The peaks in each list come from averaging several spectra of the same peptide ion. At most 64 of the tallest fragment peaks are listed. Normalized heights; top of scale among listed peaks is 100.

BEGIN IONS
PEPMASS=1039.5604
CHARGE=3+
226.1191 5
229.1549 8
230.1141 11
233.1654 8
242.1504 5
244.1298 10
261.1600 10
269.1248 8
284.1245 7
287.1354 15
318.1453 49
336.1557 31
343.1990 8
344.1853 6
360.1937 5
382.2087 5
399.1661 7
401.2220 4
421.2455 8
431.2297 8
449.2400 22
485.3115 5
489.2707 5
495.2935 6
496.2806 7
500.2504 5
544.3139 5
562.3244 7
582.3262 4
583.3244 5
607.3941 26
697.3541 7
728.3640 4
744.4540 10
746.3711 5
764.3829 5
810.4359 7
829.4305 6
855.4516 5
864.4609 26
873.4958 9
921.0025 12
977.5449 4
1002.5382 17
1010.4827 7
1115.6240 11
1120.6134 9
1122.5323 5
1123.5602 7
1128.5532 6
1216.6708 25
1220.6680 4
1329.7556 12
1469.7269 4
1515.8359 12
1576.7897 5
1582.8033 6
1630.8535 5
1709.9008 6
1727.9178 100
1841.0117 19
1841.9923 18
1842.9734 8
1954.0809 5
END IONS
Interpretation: STFLLDSLGTQILPDWLTIEEHPHLLK
ID confidence: near certain
Chemical formula: C145H226N34O42 | Calculated mass: 3115.6594 Da | Bond coverage: 18 of 26
Ion assignments: 230.11 is int(TQ), 233.17 is int(FL-CO), 242.15 is int(QI), 261.16 is int(FL), 269.12 is int(GTQ-H2O), 287.14 is int(GTQ), 318.15 is b3-H2O, 336.16 is b3, 343.20 is int(TQI), 344.19 is int(TIE), 399.17 is int(PDW), 401.22 is int(WLT), 421.25 is a4, 431.23 is b4-H2O, 449.24 is b4, 489.27 is int(FLLD), 544.31 is b5-H2O, 562.32 is b5, 607.39 is y5, 744.45 is y6, 746.37 is b7-H2O, 764.38 is b7, 864.46 is y14++, 873.50 is y7, 921.00 is y15++, 977.54 is y16++, 1002.54 is y8, 1115.62 is y9, 1120.61 is y19++, 1216.67 is y10, 1220.67 is y21++, 1329.76 is y11, 1515.84 is y12, 1630.85 is y13, 1709.90 is y14-H2O, 1727.92 is y14, 1841.01 is y15, 1841.99 is y15 iso1, 1842.97 is y15 iso2, 1954.08 is y16

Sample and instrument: Biological source: Escherichia coli. Precursor fragmentation: HCD.